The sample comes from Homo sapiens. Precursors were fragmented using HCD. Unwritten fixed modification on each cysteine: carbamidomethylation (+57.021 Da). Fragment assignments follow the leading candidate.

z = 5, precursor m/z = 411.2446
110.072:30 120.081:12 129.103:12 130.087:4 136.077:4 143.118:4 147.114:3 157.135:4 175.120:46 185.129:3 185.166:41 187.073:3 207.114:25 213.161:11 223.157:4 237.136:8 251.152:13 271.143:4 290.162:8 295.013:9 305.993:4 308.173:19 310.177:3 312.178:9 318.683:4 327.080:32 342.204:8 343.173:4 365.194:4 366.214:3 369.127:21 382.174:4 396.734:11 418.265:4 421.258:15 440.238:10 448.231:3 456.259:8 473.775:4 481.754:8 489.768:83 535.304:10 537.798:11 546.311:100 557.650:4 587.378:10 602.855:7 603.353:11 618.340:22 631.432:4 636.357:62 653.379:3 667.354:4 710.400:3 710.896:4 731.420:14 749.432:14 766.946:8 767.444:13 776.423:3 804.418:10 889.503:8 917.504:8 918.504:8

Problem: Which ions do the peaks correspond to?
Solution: y1 at 175.120, y2 at 312.178, y3 at 440.238, y5 at 636.357, y5++ at 318.683, y6++ at 396.734, y8++ at 489.768, y9++ at 546.311, y10++ at 602.855, y11++ at 653.379, y12++ at 710.400, y13++ at 766.946, b2 at 213.161, y5-NH3++ at 310.177, y9-NH3++ at 537.798, a2 at 185.166, int. LA-CO at 157.135, int. LA at 185.129, int. GE at 187.073, int. HL-CO at 223.157, int. VH at 237.136, int. HL at 251.152, int. AVH at 308.173, int. GER at 343.173, int. HLN at 365.194, int. LAVH at 421.258, int. LGER at 456.259, imm. H at 110.072, y10++ isotope at 603.353, y12++ isotope at 710.896, y13++ isotope at 767.444

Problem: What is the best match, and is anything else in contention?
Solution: VLAVHLNTLLGERPVQHR
Reliability: 0.99

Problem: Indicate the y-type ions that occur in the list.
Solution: y1, y2, y3, y5, y6, y8, y9, y10, y11, y12 and y13.